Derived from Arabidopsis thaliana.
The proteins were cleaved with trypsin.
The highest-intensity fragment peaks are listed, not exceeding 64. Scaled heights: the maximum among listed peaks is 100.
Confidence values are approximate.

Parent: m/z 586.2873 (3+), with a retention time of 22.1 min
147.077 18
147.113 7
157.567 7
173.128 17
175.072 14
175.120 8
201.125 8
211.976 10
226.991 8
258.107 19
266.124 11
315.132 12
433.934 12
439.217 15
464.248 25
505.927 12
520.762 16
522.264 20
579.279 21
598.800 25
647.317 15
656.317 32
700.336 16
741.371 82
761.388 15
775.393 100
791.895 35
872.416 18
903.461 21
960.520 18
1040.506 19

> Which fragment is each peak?
175.12 (y_1+), 579.28 (y_5+), 775.39 (y_7+), 903.46 (y_8+), 1040.51 (y_9+), 520.76 (y_9++), 598.80 (y_11++), 656.32 (y_12++), 741.37 (y_14++), 791.90 (y_15++), 175.07 (b_2+), 647.32 (y_12-H2O++), 258.11 (b_3-H2O+), 315.13 (b_4-H2O+), 147.08 (a_2+), 173.13 (int VT-CO), 201.13 (int VT), 266.12 (int HQ)

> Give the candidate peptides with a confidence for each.
SSTGLDGVHQPVTESSR, firm

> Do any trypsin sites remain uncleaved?
Count: 0.

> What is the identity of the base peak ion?
Peak at m/z 775.393, assigned y_7+: the last 7 residues (PVTESSR), charge 1+.

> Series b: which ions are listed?
b2.